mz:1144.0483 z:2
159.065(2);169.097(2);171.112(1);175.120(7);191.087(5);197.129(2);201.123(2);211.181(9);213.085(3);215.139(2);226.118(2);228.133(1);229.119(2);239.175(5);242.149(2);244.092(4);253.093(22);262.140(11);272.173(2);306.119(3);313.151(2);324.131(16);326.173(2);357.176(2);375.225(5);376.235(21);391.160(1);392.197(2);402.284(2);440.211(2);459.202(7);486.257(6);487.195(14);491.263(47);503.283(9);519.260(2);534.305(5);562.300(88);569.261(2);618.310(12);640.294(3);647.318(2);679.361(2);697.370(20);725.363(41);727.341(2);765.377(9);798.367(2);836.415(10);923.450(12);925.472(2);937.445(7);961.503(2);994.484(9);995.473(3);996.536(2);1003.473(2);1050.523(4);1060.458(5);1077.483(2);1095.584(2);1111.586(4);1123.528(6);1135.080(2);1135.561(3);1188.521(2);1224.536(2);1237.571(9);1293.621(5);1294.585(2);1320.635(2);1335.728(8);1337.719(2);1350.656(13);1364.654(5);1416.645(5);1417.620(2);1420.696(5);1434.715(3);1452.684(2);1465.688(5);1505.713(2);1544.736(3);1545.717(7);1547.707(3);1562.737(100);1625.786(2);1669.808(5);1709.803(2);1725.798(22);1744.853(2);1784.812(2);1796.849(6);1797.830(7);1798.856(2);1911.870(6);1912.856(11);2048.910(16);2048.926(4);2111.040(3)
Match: [+26.0157]-VLHDAYPDLNEASAFDQIDK
Match probability: 0.90
Close rivals: -
PTMs: an acetaldehyde adduct on the N-terminus
Mass error: +0.7 ppm
Share of listed intensity explained: 78%
Bond coverage: 17 of 19
Protein: Elongation factor Tu (tuf2, A0ABY3Z539)
Location: 35-54
Taxon: Streptomyces rimosus
Residues whose order the peaks leave open: V1-L2, D19-K20
Fragment annotation:
int DL-28: 201.123
a2: 211.181
int LN: 228.133
int DL: 229.119
b2: 239.175
int QI: 242.149
int NE: 244.092
int HD: 253.093
y2: 262.140
int HDA: 324.131
int PDL: 326.173
int LNE: 357.176
y3: 375.225
b3: 376.235
int FDQ: 391.160
y4-17: 486.257
int HDAY: 487.195
b4: 491.263
y4: 503.283
a5: 534.305
b5: 562.300
int PDLNE: 569.261
y5: 618.310
int PDLNEA: 640.294
b11(2+): 647.318
a6: 697.370
b6: 725.363
y6: 765.377
y7: 836.415
y8: 923.450
b8: 937.445
y9: 994.484
b9: 1050.523
y10: 1123.528
y11: 1237.571
b11: 1293.621
y12: 1350.656
b12: 1364.654
y13: 1465.688
y14-18: 1544.736
y14-17: 1545.717
y14: 1562.737
y15: 1725.798
b16: 1784.812
y16: 1796.849
y17: 1911.870
y18: 2048.926

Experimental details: Taxon: Streptomyces rimosus subsp. rimosus. Recorded for this sample: material: cells. The proteins were cleaved with trypsin. Instrument | Q Exactive HF. Where isotope peaks gave a fragment's charge, it was converted to its singly charged m/z.